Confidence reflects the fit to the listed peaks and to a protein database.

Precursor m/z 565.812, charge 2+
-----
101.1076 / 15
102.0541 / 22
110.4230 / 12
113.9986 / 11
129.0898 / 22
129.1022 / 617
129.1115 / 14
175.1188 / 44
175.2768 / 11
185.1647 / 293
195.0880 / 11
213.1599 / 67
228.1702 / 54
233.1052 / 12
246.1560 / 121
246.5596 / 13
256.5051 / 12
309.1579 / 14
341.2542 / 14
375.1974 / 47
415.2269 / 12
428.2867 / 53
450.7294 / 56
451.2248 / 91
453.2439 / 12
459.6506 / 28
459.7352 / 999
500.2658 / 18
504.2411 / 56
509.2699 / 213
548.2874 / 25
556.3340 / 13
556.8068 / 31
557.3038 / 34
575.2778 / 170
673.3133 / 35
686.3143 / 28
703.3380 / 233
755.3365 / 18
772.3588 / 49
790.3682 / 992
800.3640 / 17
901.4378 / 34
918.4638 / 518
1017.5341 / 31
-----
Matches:
  LVKSQAEEAR, probability 0.99
Modifications: none
Formula: C47H83N15O17
Monoisotopic mass: 1129.6091 Da
Intensity explained: 83%
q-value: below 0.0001
Neutral mass: 1129.609 Da
What each peak is:
m/z 459.7352: y8^2
m/z 790.3682: y7
m/z 918.4638: y8
m/z 185.1647: a2
m/z 703.3380: y6
m/z 509.2699: y9^2
m/z 575.2778: y5
m/z 246.1560: y2
m/z 451.2248: y8-NH3^2
m/z 213.1599: b2
m/z 450.7294: y8-H2O^2
m/z 504.2411: y4
m/z 228.1702: internal VK
m/z 428.2867: b4
m/z 772.3588: y7-H2O
m/z 375.1974: y3
m/z 175.1188: y1
m/z 557.3038: precursor-NH3^2
m/z 901.4378: y8-NH3
m/z 556.8068: precursor-H2O^2
m/z 1017.5341: y9
m/z 686.3143: y6-NH3
m/z 102.0541: imm. E
m/z 500.2658: y9-H2O^2
m/z 101.1076: imm. K
m/z 341.2542: b3
m/z 415.2269: internal KSQA

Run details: The sample derives from Akkermansia muciniphila ATCC BAA-835. Sample details: strain: MucT (ATCC BAA-835); material: cells; medium: basal medium; treatment: vehicle control; time: 21 h. Proteins were subjected to digestion with trypsin. Precursors were fragmented using HCD; instrument: Orbitrap Exploris 480.